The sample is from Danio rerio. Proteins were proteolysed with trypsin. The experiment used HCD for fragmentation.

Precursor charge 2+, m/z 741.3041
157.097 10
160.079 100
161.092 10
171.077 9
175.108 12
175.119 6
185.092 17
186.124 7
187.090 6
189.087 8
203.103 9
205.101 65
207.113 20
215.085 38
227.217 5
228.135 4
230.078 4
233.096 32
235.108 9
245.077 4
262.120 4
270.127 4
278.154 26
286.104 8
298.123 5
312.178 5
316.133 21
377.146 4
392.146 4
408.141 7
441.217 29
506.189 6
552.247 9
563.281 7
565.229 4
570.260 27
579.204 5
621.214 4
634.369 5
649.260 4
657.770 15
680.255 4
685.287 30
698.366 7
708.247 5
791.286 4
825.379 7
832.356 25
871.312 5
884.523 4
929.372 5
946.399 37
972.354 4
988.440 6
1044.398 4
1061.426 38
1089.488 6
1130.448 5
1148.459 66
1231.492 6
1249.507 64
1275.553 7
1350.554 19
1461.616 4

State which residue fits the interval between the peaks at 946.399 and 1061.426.
The separation is 115.027, consistent with aspartate (D) at residue mass 115.027.

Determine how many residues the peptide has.
Residues: 12.

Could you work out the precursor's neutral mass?
1480.594 Da, i.e. (m/z − 1.00728) × 2.

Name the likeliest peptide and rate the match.
- MTTSDNFDEYMK (99%)

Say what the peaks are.
278.154 [y2], 441.217 [y3], 570.260 [y4], 685.287 [y5], 832.356 [y6], 946.399 [y7], 1061.426 [y8], 1148.459 [y9], 1249.507 [y10], 1350.554 [y11], 233.096 [b2], 552.247 [y4-H2O], 929.372 [y7-NH3], 1044.398 [y8-NH3], 1130.448 [y9-H2O], 1231.492 [y10-H2O], 215.085 [b2-H2O], 316.133 [b3-H2O], 205.101 [a2], 161.092 [internal-TS-CO], 171.077 [internal-TS-H2O], 175.108 [internal-TT-CO], 185.092 [internal-TT-H2O], 189.087 [internal-TS], 203.103 [internal-TT], 230.078 [internal-DN], 245.077 [internal-DE], 262.120 [internal-NF], 377.146 [internal-DNF], 392.146 [internal-FDE], 408.141 [internal-DEY], 506.189 [internal-NFDE]

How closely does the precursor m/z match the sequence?
Computed m/z 741.2998, giving +5.8 ppm error.

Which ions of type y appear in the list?
y2, y3, y4, y5, y6, y7, y8, y9, y10 and y11.